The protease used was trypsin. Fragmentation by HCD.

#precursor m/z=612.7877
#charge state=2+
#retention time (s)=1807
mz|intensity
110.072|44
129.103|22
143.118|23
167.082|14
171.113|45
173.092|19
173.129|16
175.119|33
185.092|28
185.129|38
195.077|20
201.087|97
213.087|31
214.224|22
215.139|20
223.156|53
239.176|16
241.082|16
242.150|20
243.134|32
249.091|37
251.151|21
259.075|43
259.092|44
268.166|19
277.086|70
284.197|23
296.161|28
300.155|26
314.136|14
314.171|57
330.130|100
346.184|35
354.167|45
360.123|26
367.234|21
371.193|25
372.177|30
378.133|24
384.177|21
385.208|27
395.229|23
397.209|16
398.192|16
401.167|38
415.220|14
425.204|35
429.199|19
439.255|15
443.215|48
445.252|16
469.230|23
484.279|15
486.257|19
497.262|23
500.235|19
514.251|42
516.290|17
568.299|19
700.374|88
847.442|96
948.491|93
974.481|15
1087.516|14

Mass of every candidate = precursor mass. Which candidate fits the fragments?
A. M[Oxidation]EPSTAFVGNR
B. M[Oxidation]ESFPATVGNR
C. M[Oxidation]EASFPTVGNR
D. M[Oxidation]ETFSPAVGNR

Best fit: D
Tally of matched b and y ions: 5 for A, 5 for B, 5 for C and 9 for D.

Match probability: 99%
Fragment assignments: 175.119 (y1), 213.087 (b2-CH4SO), 249.091 (a2), 259.075 (b2-H2O), 268.166 (internal PAV), 277.086 (b2), 314.136 (b3-CH4SO), 346.184 (y3), 360.123 (b3-H2O), 378.133 (b3), 415.220 (y8-H2O^2+), 445.252 (y4), 516.290 (y5), 700.374 (y7), 847.442 (y8), 948.491 (y9)